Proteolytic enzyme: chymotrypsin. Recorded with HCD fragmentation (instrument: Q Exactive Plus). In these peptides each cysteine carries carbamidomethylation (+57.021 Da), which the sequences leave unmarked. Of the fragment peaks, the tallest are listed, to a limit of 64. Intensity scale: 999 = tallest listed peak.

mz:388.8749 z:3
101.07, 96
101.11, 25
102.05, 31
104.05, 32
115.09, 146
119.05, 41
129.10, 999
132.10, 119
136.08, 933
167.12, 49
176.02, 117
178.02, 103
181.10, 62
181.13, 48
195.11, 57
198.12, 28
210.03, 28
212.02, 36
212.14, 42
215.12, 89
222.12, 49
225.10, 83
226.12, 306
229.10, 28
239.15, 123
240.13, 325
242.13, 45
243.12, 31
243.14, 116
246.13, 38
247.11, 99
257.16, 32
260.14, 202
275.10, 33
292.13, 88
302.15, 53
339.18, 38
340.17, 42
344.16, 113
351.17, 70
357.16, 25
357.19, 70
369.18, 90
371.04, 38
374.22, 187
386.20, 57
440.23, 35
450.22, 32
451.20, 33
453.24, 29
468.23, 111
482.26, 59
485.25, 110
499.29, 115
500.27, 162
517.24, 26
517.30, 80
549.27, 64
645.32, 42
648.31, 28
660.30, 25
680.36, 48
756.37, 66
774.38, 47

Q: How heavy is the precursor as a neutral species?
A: 1163.603 Da, which is the difference m/z − 1.00728 multiplied by 3.

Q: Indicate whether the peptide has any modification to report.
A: No, there is none to report.

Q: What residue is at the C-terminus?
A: L/I (leucine or isoleucine).

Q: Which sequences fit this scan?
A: KMPQYQKEL (very strong)

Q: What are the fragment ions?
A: Imm-Q (101.07); a1 (101.11); Imm-E (102.05); Imm-M (104.05); y1 (132.10); Imm-Y (136.08); b2-H2O (242.13); b2-NH3 (243.12); y2-H2O (243.14); b2 (260.14); b3-H2O (339.18); b3-NH3 (340.17); int(MPQ) (357.16); b3 (357.19); int(QKE) (386.20); y7++ (453.24); b4-NH3 (468.23); b4 (485.25); y4-H2O (499.29); y4-NH3 (500.27); int(PQYQ) (517.24); int(YQKE) (549.27); y5 (680.36)

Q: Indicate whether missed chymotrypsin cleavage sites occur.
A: Number missed: 1, directly after Y5.

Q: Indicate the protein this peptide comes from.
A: Syntaxin-binding protein 1 (STXBP1, P61764), residues 333 to 341; number of other genes with the same peptide: 1.

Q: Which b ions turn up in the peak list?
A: b2, b3 and b4.

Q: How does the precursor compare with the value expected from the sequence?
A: m/z calculated: 388.8742. Resulting error: +1.7 ppm.